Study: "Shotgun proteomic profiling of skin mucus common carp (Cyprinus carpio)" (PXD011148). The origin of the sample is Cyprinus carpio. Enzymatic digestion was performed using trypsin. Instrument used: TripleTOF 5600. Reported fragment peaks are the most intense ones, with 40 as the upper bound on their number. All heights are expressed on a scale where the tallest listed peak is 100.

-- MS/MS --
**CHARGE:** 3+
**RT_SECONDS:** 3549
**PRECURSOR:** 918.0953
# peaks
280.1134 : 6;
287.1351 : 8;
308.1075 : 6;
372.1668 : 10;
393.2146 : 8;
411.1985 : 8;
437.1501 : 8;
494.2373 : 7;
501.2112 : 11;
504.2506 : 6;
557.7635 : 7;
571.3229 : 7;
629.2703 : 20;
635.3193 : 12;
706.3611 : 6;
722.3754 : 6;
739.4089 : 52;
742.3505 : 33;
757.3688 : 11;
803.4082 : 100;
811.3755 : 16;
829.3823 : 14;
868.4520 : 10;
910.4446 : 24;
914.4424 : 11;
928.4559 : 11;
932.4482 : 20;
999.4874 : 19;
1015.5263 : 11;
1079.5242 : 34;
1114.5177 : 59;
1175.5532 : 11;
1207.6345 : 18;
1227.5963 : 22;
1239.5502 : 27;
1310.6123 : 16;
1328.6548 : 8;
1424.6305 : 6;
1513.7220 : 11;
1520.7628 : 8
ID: AYHEQLSVADITNAC[Carbamidomethyl]FEPANQM[Oxidation]VK, probability 0.98
Mods: carbamidomethylation on C15 and oxidation on M22
Chemical formula: C118H182N32O40S2
Precursor error: +0.3 ppm
Intensity explained: 94%
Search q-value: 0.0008
Precursor neutral mass: 2751.264 Da
Order not fixed by the main ion series: A1-H3, N20-Q21, M22-K24
Fragment annotation:
y7: 803.4082
b10: 1114.5177
y7-CH4SO: 739.4089
y9: 1079.5242
b6: 742.3505
y10: 1239.5502
b8-H2O: 910.4446
b11: 1227.5963
y8: 932.4482
b5: 629.2703
b9: 999.4874
y11: 1310.6123
b7-H2O: 811.3755
b7: 829.3823
y5: 635.3193
b14: 1513.7220
b4: 501.2112
b8: 928.4559
y10-CH4SO: 1175.5532
y9-CH4SO: 1015.5263
b14²⁺: 757.3688
y8-H2O: 914.4424
y8-CH4SO: 868.4520
b3: 372.1668
int TNA: 287.1351
b12: 1328.6548
y3: 393.2146
int C[Carbamidomethyl]FE: 437.1501
int PANQ: 411.1985
y5-CH4SO: 571.3229
b10²⁺: 557.7635
int C[Carbamidomethyl]F: 308.1075
y6: 706.3611
int C[Carbamidomethyl]F-CO: 280.1134
y12: 1424.6305
y4-NH3: 504.2506